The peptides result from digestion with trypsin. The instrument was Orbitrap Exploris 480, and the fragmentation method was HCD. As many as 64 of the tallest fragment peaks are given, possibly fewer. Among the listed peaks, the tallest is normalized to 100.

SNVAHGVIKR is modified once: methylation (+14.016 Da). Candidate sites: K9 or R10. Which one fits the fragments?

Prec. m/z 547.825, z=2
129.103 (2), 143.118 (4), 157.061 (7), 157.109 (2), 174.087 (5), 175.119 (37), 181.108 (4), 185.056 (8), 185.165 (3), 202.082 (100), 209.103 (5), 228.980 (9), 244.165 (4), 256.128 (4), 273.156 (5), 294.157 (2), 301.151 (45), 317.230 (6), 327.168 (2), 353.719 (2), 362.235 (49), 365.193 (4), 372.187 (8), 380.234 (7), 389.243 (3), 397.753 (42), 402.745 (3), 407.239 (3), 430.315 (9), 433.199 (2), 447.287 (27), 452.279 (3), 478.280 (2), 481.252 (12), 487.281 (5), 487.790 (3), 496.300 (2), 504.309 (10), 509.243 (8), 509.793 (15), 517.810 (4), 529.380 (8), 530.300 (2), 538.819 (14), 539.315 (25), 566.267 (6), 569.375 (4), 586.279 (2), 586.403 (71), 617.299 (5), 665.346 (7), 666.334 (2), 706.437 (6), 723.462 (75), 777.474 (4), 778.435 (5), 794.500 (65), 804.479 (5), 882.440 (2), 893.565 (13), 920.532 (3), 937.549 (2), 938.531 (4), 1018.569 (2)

Modification at K9 explains y1 at 175.119 and b9 at 920.532; modification at R10 does not. The site turns out to be K9: SNVAHGVIK[Methyl]R.

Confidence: 0.90
Peak labels:
mz,ion
157.109,y1-H2O
174.087,a2
175.119,y1
181.108,internal AH-CO
185.056,b2-NH3
202.082,b2
209.103,internal AH
273.156,a3
294.157,internal HGV
301.151,b3
317.230,y2
353.719,y6-NH3++
362.235,y6++
365.193,internal VAHG
372.187,b4
389.243,y7-NH3++
397.753,y7++
407.239,internal HGVI
430.315,y3
447.287,y8++
481.252,a5
504.309,y9++
509.243,b5
529.380,y4
538.819,precursor-H2O++
539.315,precursor-NH3++
566.267,b6
569.375,y5-NH3
586.403,y5
706.437,y6-NH3
723.462,y6
777.474,y7-NH3
794.500,y7
893.565,y8
920.532,b9